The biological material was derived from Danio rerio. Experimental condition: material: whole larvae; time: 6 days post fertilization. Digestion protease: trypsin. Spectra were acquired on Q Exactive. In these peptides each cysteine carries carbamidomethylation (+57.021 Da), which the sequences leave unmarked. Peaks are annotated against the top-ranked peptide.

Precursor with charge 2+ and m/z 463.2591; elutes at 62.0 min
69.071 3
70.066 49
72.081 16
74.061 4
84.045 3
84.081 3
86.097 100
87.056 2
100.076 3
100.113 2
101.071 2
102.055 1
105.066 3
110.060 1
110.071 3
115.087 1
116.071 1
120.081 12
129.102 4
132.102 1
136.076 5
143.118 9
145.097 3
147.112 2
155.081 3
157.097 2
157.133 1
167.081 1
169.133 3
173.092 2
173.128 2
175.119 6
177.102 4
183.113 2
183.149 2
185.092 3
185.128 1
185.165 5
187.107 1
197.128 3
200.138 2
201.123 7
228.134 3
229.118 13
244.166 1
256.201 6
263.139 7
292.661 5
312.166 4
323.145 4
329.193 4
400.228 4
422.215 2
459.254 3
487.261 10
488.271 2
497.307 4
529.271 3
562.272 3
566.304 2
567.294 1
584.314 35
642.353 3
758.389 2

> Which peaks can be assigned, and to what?
175.12 y1 +R, 329.19 y3 +PG, 400.23 y4 +A, 487.26 y5 +S, 584.31 y6 +P, 292.66 y6++, 229.12 b2 +LD, 312.17 y3-NH3, 566.30 y6-H2O, 201.12 a2, 155.08 int. PG, 157.10 int. PS-CO, 167.08 int. PS-H2O, 185.09 int. PS, 70.07 imm P, 86.10 imm L/I

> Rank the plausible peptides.
LDIPSAPGR
Assignment confidence: 99%
Competing matches: none

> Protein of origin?
Myomesin-1 (myom1b, A0A8M6Z7G3), residues 623 to 631.

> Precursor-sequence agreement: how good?
Theoretical m/z 463.2587; mass error +0.8 ppm.

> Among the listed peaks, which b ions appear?
b2.

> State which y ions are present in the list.
y1, y3, y4, y5 and y6.